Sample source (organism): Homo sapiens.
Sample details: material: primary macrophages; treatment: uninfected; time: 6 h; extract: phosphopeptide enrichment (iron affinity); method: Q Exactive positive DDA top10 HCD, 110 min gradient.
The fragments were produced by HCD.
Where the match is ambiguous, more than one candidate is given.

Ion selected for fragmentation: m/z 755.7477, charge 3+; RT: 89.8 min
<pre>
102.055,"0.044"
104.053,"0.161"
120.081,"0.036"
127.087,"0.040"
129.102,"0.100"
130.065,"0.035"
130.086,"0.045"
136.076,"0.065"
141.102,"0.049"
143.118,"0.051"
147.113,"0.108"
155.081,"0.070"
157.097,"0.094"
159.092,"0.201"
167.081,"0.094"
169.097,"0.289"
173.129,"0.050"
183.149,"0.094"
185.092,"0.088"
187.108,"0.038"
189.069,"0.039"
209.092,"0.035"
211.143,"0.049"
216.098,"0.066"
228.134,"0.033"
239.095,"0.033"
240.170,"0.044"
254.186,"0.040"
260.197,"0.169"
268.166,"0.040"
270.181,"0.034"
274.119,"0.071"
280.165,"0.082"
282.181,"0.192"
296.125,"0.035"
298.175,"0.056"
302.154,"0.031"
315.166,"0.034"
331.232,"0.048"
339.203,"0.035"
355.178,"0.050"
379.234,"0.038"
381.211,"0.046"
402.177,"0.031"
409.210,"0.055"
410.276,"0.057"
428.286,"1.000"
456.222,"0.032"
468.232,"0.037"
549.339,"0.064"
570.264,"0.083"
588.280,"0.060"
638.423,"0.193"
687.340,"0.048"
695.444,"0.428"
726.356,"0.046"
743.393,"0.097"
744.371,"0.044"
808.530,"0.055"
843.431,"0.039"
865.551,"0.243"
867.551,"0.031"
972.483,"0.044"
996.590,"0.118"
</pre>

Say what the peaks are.
102.055: E immonium, 104.053: M immonium, 127.087: internal GP-CO, 129.102: y1-H2O, 130.086: y1-NH3, 147.113: y1, 155.081: internal GP, 157.097: internal VG, 159.092: W immonium, 167.081: internal PS-H2O, 169.097: b2-H2O, 183.149: internal PI-CO, 185.092: internal PS, 187.108: b2, 189.069: internal MG, 211.143: internal PI, 216.098: internal SQ, 228.134: internal QV, 260.197: y2, 268.166: internal IGP, 274.119: internal SW, 280.165: internal PSI-H2O, 282.181: internal IPA, 298.175: internal PSI, 302.154: internal IMG, 315.166: internal SQV, 331.232: y3, 355.178: b3-H2O, 379.234: internal PIPA, 402.177: internal WSQ, 410.276: y4-H2O, 428.286: y4, 570.264: b5-H2O, 588.280: b5, 638.423: y6, 687.340: b6, 695.444: y7, 726.356: b7-H2O, 744.371: b7, 808.530: y8, 843.431: b8, 865.551: y9, 972.483: b9, 996.590: y10

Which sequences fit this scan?
#1 VSWSQVGVEPSIMGIGPIPAIK (99%)

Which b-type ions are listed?
b2, b5, b6, b7, b8 and b9.

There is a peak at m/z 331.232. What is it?
The signal at m/z 331.232 corresponds to y3, namely the last 3 residues (AIK), charge 1+.

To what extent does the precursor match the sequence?
The computed m/z is 755.7486; the error is therefore -1.1 ppm.